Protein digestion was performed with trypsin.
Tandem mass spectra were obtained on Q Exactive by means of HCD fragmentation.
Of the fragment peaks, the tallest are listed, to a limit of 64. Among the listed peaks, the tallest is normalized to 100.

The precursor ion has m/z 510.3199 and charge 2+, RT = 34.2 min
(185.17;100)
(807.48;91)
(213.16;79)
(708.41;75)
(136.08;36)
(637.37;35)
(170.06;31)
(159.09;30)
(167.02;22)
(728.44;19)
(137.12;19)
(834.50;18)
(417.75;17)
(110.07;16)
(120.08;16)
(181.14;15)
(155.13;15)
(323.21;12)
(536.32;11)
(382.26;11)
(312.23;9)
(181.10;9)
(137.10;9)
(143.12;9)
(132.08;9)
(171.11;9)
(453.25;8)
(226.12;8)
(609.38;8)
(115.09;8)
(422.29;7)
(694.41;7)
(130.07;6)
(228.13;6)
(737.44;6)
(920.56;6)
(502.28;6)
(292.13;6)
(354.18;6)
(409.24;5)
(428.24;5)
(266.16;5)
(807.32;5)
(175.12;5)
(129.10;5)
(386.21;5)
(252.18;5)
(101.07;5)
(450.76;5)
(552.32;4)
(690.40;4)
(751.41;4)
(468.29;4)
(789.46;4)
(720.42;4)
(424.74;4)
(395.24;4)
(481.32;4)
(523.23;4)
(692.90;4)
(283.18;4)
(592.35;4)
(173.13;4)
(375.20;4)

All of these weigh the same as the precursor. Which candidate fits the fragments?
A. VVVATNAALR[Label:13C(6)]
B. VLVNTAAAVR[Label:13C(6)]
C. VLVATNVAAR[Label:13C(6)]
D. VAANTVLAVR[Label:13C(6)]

Answer: C
Totals of matched b and y ions: 2 for A, 7 for B, 11 for C and 3 for D.

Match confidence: 99%
Marked peaks: 181.14 (y1); 252.18 (y2); 323.21 (y3); 422.29 (y4); 536.32 (y5); 637.37 (y6); 708.41 (y7); 807.48 (y8); 920.56 (y9); 213.16 (b2); 312.23 (b3); 690.40 (y7-H2O); 395.24 (y8-H2O^2); 185.17 (a2); 143.12 (int VA-CO); 171.11 (int VA); 386.21 (int VATN)